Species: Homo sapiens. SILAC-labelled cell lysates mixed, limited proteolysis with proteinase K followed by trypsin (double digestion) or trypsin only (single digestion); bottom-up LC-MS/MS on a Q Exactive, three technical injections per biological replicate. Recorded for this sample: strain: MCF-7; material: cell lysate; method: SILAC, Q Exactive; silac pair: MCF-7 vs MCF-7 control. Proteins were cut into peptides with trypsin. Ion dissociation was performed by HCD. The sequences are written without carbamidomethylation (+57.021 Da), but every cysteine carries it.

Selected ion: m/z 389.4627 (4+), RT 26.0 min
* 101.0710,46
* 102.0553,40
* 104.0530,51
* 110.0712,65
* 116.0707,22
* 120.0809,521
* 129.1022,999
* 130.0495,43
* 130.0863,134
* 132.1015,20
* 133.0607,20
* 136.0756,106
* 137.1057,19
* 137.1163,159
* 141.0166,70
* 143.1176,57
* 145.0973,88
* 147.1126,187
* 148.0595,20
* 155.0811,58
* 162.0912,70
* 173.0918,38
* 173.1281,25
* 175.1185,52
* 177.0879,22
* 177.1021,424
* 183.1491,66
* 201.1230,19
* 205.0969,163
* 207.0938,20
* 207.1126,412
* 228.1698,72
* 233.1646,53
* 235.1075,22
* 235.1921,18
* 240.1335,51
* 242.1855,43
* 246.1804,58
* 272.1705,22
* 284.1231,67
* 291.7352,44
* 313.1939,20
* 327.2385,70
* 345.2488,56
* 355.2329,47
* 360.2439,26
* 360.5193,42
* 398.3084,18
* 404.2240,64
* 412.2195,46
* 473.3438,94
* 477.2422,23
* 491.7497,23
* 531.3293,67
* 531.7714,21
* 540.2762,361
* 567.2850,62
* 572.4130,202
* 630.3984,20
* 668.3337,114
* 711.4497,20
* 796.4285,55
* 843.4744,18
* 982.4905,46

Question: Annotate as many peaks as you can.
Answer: [(175.1185, "y1 +R"), (404.2240, "y3 +TQ"), (567.2850, "y4 +Y"), (668.3337, "y5 +T"), (796.4285, "y6 +K"), (982.4905, "y8 +GE"), (491.7497, "y8++"), (540.2762, "y9++ +P"), (360.5193, "y9+++"), (235.1075, "b2 +SF"), (207.1126, "a2"), (284.1231, "PGE internal"), (412.2195, "KPGE internal"), (101.0710, "imm(Q)"), (102.0553, "imm(E)"), (120.0809, "imm(F)"), (136.0756, "imm(Y)")]

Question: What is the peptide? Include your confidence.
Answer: SFLKPGEKTYTQR
Match probability: 99%

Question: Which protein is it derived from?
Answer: Paraspeckle component 1 (PSPC1, Q8WXF1), residues 69 to 81.

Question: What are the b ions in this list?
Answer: b2.

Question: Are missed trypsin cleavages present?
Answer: The enzyme failed to cut after K8, giving a count of 1.